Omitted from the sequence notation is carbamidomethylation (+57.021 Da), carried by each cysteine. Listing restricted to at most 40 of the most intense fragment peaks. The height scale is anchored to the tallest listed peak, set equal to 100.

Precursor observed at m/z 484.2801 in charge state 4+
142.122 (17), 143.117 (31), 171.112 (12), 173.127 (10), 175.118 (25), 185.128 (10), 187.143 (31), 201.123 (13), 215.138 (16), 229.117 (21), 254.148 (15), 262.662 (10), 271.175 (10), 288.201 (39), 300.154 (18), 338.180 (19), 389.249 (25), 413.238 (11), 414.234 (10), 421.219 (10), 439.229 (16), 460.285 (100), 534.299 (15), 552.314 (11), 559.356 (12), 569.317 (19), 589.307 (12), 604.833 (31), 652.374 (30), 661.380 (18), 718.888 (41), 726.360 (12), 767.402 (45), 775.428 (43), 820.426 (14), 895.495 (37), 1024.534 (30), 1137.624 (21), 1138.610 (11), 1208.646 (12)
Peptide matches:
  LTGLLDLALEKDYVRSK	99%
Modifications: none
Elemental formula: C87H148N22O27
Calculated mass: 1933.0884 Da
Precursor mass error: +1.5 ppm
Protein: Pancreatic alpha-amylase (AMY2A, P04746)
Stretches of unproven order: L1-T2, G3-L4, Y13-K17
Peak assignments:
- y(6), 767.402
- y(13)++, 775.428
- y(12)++, 718.888
- y(7), 895.495
- a(2), 187.143
- y(10)++, 604.833
- int GL-CO, 143.117
- y(8), 1024.534
- y(5), 652.374
- y(9), 1137.624
- int LD, 229.117
- y(9)++, 569.317
- int DLA, 300.154
- y(11)++, 661.380
- b(2), 215.138
- b(3)-H2O, 254.148
- int LD-CO, 201.123
- y(10), 1208.646
- int GL, 171.112
- int LDLA, 413.238
- int LA, 185.128

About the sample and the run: organism=Homo sapiens. The sample: material: urine; method: MStern blot, Q Exactive, 75 min gradient, DDA. The enzyme used for digestion was trypsin. The peptide ions were fragmented by HCD.